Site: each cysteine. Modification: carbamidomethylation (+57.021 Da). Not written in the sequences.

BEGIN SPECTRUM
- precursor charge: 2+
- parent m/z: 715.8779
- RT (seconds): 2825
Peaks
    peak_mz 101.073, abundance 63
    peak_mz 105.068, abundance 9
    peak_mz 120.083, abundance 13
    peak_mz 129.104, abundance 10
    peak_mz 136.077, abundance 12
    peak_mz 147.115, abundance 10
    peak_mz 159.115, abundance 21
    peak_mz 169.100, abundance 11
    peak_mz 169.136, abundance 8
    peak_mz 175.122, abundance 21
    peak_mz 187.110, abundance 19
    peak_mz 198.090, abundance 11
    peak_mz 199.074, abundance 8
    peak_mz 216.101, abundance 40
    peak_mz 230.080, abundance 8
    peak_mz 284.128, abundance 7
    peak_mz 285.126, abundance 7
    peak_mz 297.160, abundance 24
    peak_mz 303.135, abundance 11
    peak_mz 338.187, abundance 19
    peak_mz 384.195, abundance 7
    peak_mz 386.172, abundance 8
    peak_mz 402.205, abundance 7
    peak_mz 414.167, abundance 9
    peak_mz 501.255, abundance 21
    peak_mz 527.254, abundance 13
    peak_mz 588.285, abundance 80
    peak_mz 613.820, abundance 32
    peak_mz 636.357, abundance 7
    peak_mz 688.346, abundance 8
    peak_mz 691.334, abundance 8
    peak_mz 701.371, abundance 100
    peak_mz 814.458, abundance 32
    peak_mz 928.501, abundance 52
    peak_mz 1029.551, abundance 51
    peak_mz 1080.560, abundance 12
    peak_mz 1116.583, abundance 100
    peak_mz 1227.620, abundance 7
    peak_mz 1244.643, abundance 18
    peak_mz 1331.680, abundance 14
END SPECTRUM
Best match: VSQSTNILSYYR
Assignment confidence: 99%
Monoisotopic mass: 1429.7201 Da; Precursor mass error: +14.7 ppm; Explained intensity: 86%; Bond coverage: 11 of 11; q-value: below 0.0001; Residues whose order the peaks leave open: none
Ions assigned: y(1) 175.122, y(2) 338.187, y(3) 501.255, y(4) 588.285, y(5) 701.371, y(6) 814.458, y(7) 928.501, y(8) 1029.551, y(9) 1116.583, y(10) 1244.643, y(11) 1331.680, b(2) 187.110, b(4) 402.205, y(10)-NH3 1227.620, y(10)-H2O²⁺ 613.820, b(2)-H2O 169.100, b(3)-H2O 297.160, b(4)-H2O 384.195, a(2) 159.115, internal SQ-H2O 198.090, internal SQ 216.101, internal SQS 303.135, internal LSYY 527.254, Q immonium 101.073, Y immonium 136.077

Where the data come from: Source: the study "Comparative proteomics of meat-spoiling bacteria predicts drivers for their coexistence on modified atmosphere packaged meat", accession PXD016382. The sample: material: bacterial cells; medium: meat simulation medium; time: exponential growth phase. Proteolysis was carried out with trypsin. Peptides were fragmented with HCD and the spectra were recorded on Q Exactive HF-X.